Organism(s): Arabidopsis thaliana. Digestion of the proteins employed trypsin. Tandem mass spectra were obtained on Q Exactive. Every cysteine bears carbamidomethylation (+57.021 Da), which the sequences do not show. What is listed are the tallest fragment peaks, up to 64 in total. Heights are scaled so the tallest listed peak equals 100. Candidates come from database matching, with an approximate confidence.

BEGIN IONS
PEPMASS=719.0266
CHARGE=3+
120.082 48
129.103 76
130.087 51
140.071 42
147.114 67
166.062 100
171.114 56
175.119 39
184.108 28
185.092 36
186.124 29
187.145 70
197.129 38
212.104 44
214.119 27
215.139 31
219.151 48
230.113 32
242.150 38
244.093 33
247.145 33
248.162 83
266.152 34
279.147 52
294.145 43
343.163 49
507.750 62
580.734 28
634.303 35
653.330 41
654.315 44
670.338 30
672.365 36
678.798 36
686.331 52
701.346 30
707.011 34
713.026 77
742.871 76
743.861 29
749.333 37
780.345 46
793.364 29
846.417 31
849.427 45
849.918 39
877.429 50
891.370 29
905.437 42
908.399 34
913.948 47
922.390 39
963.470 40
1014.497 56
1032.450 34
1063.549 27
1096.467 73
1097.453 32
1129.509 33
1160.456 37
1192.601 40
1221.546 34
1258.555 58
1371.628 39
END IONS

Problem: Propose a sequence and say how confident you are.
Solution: QTVENVLIEDHKDQEETK, 0.99

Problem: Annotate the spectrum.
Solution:
y1	147.114
y2	248.162
y5	634.303
y6	749.333
y7	877.429
y8	1014.497
y8^2	507.750
y9	1129.509
y10	1258.555
y11	1371.628
y11^2	686.331
y12^2	742.871
y14^2	849.427
y15^2	913.948
y16^2	963.470
b2	230.113
y1-H2O	129.103
y1-NH3	130.087
y15-NH3^2	905.437
b2-H2O	212.104
b6-H2O	653.330
b6-NH3	654.315
precursor-H2O^3	713.026
internal VEN	343.163

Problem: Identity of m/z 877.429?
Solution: The ion observed at m/z 877.429 is y7. It represents the last 7 residues (KDQEETK), charge 1+.

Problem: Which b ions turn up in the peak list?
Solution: b2.

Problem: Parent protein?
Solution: Neurofilament protein-like protein (At3g05900, F4J9K9), residues 132 to 149 (shared; other genes: 2).

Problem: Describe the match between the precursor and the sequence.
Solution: Against the calculated m/z of 719.0220, the error is +6.5 ppm.